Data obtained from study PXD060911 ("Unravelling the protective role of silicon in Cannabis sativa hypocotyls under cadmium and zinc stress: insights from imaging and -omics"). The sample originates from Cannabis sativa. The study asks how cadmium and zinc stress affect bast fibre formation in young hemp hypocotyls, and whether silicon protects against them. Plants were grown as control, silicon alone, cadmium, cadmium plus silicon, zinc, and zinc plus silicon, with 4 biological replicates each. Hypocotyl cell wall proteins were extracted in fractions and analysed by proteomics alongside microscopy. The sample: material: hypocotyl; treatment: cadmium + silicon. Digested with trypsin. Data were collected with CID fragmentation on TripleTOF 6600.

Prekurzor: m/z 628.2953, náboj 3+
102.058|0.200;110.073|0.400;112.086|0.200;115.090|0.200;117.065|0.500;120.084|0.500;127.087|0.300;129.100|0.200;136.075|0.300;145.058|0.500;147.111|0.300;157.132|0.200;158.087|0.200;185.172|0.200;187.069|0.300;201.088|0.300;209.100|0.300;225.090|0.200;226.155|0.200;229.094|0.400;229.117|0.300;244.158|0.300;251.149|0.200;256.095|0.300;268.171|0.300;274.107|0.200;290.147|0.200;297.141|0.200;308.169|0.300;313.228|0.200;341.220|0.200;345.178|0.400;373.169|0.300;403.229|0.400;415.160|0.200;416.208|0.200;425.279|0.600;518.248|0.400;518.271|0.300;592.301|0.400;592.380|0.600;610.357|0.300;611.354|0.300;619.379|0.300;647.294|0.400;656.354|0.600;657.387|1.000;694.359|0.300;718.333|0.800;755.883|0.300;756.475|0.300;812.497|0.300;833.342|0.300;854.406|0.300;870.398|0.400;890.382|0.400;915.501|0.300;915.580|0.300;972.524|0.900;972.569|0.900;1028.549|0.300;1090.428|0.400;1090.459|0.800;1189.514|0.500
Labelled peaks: 110.073 is imm. H, 112.086 is imm. R-NH3, 117.065 is a2, 256.095 is b3-H2O, 274.107 is b3, 290.147 is y2, 308.169 is int. AHV, 345.178 is a4, 373.169 is b4, 403.229 is y3, 518.248 is y4, 647.294 is y5, 694.359 is b7, 718.333 is y6, 890.382 is y8, 1090.459 is y10, 1189.514 is y11
Sequence: SGEVLAHVAEGDAEDIDR
Confidence in the match: 90%
Alternatives: none
PTMs: none
Monoisotopic mass: 1881.8704 Da
Precursor error: -3.4 ppm
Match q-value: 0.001
Stretches of unproven order: S1-E3, L5-H7, A9-E10, G11-D12, D17-R18